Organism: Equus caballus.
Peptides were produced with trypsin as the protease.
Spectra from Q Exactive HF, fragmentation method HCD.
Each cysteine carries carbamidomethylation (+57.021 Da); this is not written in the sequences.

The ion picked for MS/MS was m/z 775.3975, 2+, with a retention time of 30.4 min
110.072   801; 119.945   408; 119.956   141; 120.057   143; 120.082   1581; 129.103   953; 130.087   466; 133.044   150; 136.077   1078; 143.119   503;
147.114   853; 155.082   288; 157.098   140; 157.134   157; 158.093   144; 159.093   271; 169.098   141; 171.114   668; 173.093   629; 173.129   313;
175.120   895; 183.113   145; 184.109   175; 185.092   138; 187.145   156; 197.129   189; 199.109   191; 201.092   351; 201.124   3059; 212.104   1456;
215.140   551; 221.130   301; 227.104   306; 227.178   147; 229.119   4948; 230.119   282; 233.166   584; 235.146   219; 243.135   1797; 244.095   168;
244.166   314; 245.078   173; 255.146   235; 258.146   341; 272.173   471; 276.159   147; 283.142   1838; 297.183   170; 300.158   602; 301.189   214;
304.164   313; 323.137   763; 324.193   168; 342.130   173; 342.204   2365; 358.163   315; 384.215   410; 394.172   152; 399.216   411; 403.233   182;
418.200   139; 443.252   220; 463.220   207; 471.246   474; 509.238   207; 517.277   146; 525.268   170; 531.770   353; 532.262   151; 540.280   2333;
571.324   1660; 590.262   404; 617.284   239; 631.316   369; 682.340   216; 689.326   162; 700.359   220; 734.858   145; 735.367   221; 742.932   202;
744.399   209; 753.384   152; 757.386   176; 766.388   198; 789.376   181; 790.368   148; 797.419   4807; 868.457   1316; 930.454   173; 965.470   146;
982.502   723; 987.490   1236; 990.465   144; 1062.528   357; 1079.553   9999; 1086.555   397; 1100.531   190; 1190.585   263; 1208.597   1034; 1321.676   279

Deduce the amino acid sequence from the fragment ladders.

Precursor: m/z 775.3975; charge: 2+; neutral mass: 1548.780 Da.

y ions: C-terminus first, starting mass water plus a proton (19.018):
y1 175.120: +156.102 = R
y2 304.164: +129.044 = E
y3 403.233: +99.069 = V
y5 571.324: +168.091 = a mass that would fit A + P
y6 700.359: +129.035 = E
y7 797.419: +97.060 = P
y8 868.457: +71.038 = A
y9 982.502: +114.045 = N
y10 1079.553: +97.051 = P
y11 1208.597: +129.044 = E
y12 1321.676: +113.079 = L/I
How far from the last y ion to MH+? 228.11 = a mass that would fit D + L/I, or E + V, or M + P

b fragments, read from the N-terminus, starting with one proton (1.007):
b2 229.119: +228.112 = a mass that would fit D + L/I, or E + V, or M + P
b3 342.204: +113.085 = L/I
b4 471.246: +129.042 = E
b6 682.340: +211.094 = a mass that would fit N + P
b7 753.384: +71.044 = A

These steps get as far as [228.112]LEPNAPE[168.091]VER, leaving the gaps open. I and L are not distinguished.

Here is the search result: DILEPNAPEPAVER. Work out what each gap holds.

228.112 Da is DI, whose residues add up to 228.111.
168.091 Da is PA, whose residues add up to 168.090.
Whole peptide: calculated 1548.778 Da, measured 1548.780.

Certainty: 0.99
Identified fragments: 143.119 [int. AV-CO], 158.093 [y1-NH3+], 169.098 [int. AP], 171.114 [int. AV], 175.120 [y1+], 184.109 [int. PN-CO], 199.109 [int. EP-CO], 201.124 [a2+], 212.104 [int. PN], 215.140 [int. LE-CO], 227.104 [int. EP], 227.178 [int. IL], 229.119 [b2+], 243.135 [int. LE], 283.142 [int. PNA], 300.158 [int. AVE], 304.164 [y2+], 324.193 [b3-H2O+], 342.204 [b3+], 399.216 [y7++], 403.233 [y3+], 443.252 [a4+], 471.246 [b4+], 509.238 [int. PNAPE], 531.770 [y10-NH3++], 540.280 [y10++], 571.324 [y5+], 682.340 [b6+], 700.359 [y6+], 735.367 [b7-H2O+], 753.384 [b7+], 766.388 [precursor-H2O++], 797.419 [y7+], 868.457 [y8+], 965.470 [y9-NH3+], 982.502 [y9+], 1062.528 [y10-NH3+], 1079.553 [y10+], 1190.585 [y11-H2O+], 1208.597 [y11+], 1321.676 [y12+]